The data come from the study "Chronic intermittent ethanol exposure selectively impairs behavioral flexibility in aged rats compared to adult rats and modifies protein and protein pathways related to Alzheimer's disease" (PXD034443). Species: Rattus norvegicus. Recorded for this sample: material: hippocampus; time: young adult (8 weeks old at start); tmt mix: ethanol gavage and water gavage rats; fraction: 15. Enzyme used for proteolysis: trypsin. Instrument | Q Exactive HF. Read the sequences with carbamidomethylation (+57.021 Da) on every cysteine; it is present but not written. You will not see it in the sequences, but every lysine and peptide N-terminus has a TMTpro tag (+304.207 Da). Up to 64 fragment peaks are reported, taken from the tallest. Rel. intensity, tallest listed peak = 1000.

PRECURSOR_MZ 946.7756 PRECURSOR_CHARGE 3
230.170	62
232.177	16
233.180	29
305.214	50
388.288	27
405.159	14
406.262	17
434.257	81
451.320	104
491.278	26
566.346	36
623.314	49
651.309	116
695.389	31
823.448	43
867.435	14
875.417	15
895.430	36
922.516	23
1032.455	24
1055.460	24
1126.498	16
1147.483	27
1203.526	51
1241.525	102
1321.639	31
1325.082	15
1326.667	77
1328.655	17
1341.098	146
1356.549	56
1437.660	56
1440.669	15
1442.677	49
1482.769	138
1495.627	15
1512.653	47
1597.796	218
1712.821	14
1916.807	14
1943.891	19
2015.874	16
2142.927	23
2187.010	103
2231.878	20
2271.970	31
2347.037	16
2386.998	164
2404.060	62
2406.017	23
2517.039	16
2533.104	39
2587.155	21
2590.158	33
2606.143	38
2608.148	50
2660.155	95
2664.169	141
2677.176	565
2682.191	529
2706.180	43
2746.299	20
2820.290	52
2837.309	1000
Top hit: EGCPFCADDRPCFVQEDK 99%
Molecular formula: C108[13C]14H186N28[15N]4O39S3 | Calculated mass: 2837.3068 Da | Share of listed intensity explained: 28% | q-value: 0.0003 | Protein: Metabotropic glycine receptor (Gpr158, D4A6L0) | Location: 397-414 | Protein's organism: Rattus norvegicus | Neutral mass: 2837.305 Da
Peak annotations: 451.320: y1 | 566.346: y2 | 695.389: y3 | 823.448: y4 | 922.516: y5 | 1326.667: y8 | 1482.769: y9 | 1597.796: y10 | 1712.821: y11 | 1943.891: y13 | 434.257: b1 | 491.278: b2 | 651.309: b3 | 895.430: b5 | 1055.460: b6 | 1126.498: b7 | 1241.525: b8 | 1356.549: b9 | 1512.653: b10 | 1916.807: b13 | 2015.874: b14 | 1495.627: b10-NH3 | 406.262: a1 | 623.314: a3 | 867.435: a5 | 405.159: CPF internal | 305.214: intact tag